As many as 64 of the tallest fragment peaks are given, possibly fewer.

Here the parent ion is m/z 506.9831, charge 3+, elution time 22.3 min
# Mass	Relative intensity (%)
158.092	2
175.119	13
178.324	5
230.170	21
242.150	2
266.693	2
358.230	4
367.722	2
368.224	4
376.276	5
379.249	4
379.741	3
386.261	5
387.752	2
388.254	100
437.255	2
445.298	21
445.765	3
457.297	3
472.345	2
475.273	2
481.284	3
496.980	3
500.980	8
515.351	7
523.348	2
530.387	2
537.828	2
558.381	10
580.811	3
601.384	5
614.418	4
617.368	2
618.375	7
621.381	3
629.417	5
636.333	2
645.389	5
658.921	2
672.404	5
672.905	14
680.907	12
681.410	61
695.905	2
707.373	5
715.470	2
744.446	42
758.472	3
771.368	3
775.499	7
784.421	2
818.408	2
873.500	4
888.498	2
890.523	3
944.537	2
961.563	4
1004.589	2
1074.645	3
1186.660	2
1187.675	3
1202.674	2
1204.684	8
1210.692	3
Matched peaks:
175.119,y1
266.693,y2^2
775.499,y5
388.254,y5^2
890.523,y6
445.765,y6^2
961.563,y7
481.284,y7^2
1074.645,y8
537.828,y8^2
445.298,b2
558.381,b3
629.417,b4
744.446,b5
888.498,b7
158.092,y1-NH3
515.351,y2-NH3
614.418,y3-NH3
758.472,y5-NH3
379.249,y5-H2O^2
379.741,y5-NH3^2
873.500,y6-NH3
437.255,y6-NH3^2
944.537,y7-NH3
530.387,a3
500.980,parent-H2O^3
601.384,internal GSVK(+229.16)
230.170,cleaved tag
Candidate peptides:
1) SK(+229.16)IADGSVK(+229.16)R, 0.99
Elemental formula: C60[13C]8H121N17[15N]2O19
Monoisotopic mass: 1517.9295 Da
Explained intensity: 60%
Bond coverage: 7 of 9
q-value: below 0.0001
Precursor neutral mass: 1517.927 Da
Order not fixed by the main ion series: S1-K2, G6-S7

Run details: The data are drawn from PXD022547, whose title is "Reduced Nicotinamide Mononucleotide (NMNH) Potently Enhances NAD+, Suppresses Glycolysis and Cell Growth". The specimen is from Homo sapiens. Experimental condition: material: cultured cells. Proteolytic enzyme: trypsin. Setup: Orbitrap Fusion Lumos, HCD.